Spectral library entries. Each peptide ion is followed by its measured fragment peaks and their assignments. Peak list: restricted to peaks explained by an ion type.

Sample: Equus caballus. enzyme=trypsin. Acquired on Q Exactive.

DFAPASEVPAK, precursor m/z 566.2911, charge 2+
102.056 2 immonium E
120.081 22 immonium F
129.103 17 y1-H2O
130.087 9 y1-NH3
141.103 19 internal-AP-CO
147.113 22 y1
169.098 19 internal-AP
197.129 2 internal-VP
217.083 3 internal-SE
218.151 6 y2
229.119 3 internal-EV
235.108 100 a2
238.119 2 internal-PAS-H2O
256.130 4 internal-PAS
263.103 41 b2
288.120 2 internal-ASE
297.193 3 y3-H2O
306.145 2 a3
315.203 46 y3
316.151 4 internal-SEV
334.141 2 b3
385.173 13 internal-PASE
390.717 2 y8-H2O^2+
399.722 16 y8^2+
414.273 7 y4
484.242 10 internal-PASEV
630.347 10 y6
701.385 12 y7
798.437 16 y8
869.474 2 y9
Confidence: high, 99%

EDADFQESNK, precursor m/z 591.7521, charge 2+
101.072 15 immonium Q
102.056 34 a1
120.082 72 immonium F
129.103 100 y1-H2O
130.087 14 y1-NH3
147.114 37 y1
159.077 7 internal-DA-CO
187.072 22 internal-DA
217.083 31 a2
227.067 34 b2-H2O
244.130 13 y2-NH3
245.078 27 b2
258.110 12 internal-QE
261.156 26 y2
276.135 16 internal-FQ
298.104 23 b3-H2O
348.189 44 y3
413.132 28 b4-H2O
459.221 20 y4-H2O
477.233 28 y4
588.263 30 y5-NH3
605.291 19 y5
752.357 22 y6
867.385 16 y7
Confidence: high, 99%

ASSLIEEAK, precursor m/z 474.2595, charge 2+
102.056 34 immonium E
129.103 94 y1-H2O
130.087 62 y1-NH3
131.082 62 a2
141.066 51 b2-H2O
147.113 100 y1
159.077 55 b2
201.124 35 y2-NH3
218.151 62 y2
228.099 46 b3-H2O
314.208 11 internal-SLI
329.183 33 y3-H2O
347.194 30 y3
372.177 15 internal-IEE
458.227 25 y4-H2O
476.237 57 y4
589.321 75 y5
702.404 21 y6
789.438 30 y7
Confidence: high, 99%